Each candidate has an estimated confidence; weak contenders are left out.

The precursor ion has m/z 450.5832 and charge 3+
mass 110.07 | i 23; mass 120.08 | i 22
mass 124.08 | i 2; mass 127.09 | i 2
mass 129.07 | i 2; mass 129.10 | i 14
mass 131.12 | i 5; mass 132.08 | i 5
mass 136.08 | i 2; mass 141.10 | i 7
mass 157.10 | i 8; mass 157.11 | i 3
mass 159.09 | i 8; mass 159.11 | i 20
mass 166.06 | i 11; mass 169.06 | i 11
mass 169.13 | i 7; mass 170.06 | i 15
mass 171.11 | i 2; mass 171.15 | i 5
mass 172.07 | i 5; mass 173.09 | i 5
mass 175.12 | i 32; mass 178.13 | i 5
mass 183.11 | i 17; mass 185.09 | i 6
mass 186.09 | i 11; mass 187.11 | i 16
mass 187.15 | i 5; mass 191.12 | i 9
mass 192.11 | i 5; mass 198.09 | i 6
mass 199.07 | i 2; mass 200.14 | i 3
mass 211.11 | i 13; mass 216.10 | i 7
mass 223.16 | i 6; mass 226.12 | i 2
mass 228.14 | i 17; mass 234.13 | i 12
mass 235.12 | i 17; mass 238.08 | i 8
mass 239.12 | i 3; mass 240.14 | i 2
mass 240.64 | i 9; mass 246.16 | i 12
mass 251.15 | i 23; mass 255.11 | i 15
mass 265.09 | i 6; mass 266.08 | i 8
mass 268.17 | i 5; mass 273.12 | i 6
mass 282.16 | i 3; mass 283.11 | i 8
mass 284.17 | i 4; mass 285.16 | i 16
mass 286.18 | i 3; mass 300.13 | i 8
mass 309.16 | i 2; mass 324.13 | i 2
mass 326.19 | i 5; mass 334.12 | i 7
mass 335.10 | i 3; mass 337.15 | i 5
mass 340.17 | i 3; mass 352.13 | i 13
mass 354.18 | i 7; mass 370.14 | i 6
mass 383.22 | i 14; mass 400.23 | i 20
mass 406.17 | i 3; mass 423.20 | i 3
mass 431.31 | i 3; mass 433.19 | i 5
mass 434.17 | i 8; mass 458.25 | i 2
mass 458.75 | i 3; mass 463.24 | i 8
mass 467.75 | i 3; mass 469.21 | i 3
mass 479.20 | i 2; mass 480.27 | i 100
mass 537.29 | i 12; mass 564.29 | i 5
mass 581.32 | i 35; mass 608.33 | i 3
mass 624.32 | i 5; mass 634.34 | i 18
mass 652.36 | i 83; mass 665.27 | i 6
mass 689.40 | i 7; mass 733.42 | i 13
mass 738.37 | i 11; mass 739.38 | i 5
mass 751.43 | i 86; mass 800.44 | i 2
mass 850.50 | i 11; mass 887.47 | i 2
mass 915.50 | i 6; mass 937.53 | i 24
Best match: INGQSVVATPHAR (99%)
Modified residues: none
Theoretical neutral mass: 1348.7211 Da
Precursor mass error: +4.9 ppm
Backbone bonds with an ion: 11 of 12
Source protein: Amyloid-beta A4 precursor protein-binding family A member 3 (APBA3, O96018)
Protein's organism: Homo sapiens
Measured neutral mass: 1348.728 Da
Order not fixed by the main ion series: I1-N2
What each peak is: {"110.07": "imm(H)", "157.11": "y1-H2O", "159.11": "internal SV-CO", "171.11": "internal VA", "172.07": "internal NG", "173.09": "internal AT", "175.12": "y1", "186.09": "internal GQ", "187.11": "internal SV", "192.11": "y3++", "198.09": "internal QS-H2O", "200.14": "a2", "211.11": "b2-NH3", "216.10": "internal QS", "228.14": "b2", "235.12": "internal PH", "240.64": "y4++", "246.16": "y2", "255.11": "internal GQS-H2O", "268.17": "internal SVV-H2O", "273.12": "internal GQS", "282.16": "y5-H2O++", "285.16": "b3", "286.18": "internal SVV", "300.13": "internal NGQ", "383.22": "y3", "463.24": "y4-NH3", "480.27": "y4", "581.32": "y5", "634.34": "y6-H2O", "652.36": "y6", "733.42": "y7-H2O", "751.43": "y7", "850.50": "y8", "937.53": "y9"}

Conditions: Material from Homo sapiens was analysed. Spectra were acquired by HCD fragmentation.